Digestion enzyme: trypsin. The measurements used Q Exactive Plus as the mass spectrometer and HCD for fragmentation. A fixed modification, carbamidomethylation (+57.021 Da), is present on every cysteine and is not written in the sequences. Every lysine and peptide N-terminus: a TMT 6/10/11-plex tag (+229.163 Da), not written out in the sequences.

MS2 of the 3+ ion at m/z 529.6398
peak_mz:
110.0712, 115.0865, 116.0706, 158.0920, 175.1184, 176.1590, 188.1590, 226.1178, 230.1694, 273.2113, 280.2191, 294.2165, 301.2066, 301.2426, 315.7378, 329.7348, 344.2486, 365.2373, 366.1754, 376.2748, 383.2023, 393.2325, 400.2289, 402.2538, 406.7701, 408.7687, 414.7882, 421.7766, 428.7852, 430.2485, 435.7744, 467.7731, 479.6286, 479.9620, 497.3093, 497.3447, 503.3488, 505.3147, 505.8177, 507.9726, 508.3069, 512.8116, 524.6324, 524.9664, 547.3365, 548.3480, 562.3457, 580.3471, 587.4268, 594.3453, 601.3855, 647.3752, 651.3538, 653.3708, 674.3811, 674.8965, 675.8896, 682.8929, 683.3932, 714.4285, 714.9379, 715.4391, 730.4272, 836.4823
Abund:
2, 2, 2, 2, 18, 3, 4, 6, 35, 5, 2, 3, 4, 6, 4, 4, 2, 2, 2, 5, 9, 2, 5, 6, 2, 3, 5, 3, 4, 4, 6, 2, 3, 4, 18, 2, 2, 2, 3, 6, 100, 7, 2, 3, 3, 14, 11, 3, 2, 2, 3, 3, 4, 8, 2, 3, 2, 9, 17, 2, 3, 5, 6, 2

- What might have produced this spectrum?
  AEM[Oxidation]KPGVPQR - 0.99

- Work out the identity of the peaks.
  175.12 [y1+]; 400.23 [y3+]; 653.37 [y6+]; 505.82 [y7++]; 301.21 [b1+]; 430.25 [b2+]; 467.77 [b4++]; 594.35 [b7++]; 158.09 [y1-NH3+]; 383.20 [y3-NH3+]; 497.31 [y7-NH3++]; 273.21 [a1+]; 402.25 [a2+]; 508.31 [precursor-CH4SO+++]; 230.17 [whole tag]

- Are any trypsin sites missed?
  None.

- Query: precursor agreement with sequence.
  By calculation the m/z is 529.6411, which means an error of -2.5 ppm.

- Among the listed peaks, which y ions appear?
  y1, y3, y6 and y7.

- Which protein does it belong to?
  Autophagy-related protein 2 homolog B (Atg2b, Q80XK6), residues 1374 to 1383.